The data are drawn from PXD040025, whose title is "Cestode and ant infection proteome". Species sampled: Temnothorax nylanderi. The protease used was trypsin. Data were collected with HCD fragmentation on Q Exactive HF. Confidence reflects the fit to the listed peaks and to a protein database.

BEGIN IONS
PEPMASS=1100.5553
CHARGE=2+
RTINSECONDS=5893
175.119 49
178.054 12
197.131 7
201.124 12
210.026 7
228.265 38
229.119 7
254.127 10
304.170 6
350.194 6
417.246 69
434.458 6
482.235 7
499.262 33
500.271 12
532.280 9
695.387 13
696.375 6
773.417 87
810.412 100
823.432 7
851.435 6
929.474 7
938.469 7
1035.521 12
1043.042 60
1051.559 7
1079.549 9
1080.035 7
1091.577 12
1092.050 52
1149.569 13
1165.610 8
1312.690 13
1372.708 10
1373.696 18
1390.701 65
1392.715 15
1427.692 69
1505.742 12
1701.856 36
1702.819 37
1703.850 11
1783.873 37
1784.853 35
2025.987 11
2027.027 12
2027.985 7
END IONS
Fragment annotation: 175.119 y1, 417.246 y3, 532.280 y4, 773.417 y6, 1035.521 y8, 1149.569 y9, 1390.701 y11, 1505.742 y12, 1701.856 y14, 851.435 y14++, 929.474 y15++, 1043.042 y17++, 229.119 b2, 499.262 b4, 695.387 b6, 810.412 b7, 938.469 b8, 1051.559 b9, 1165.610 b10, 1312.690 b11, 1427.692 b12, 1783.873 b15, 2025.987 b17, 1372.708 y11-H2O, 1373.696 y11-NH3, 482.235 b4-NH3, 201.124 a2, 1092.050 precursor-NH3++, 197.131 int(PV)
Proposed peptides:
1) DINRPVDQLNFDLQDLER 99%
Modified residues: none
Share of listed intensity explained: 77%
Backbone bonds with an ion: 14 of 17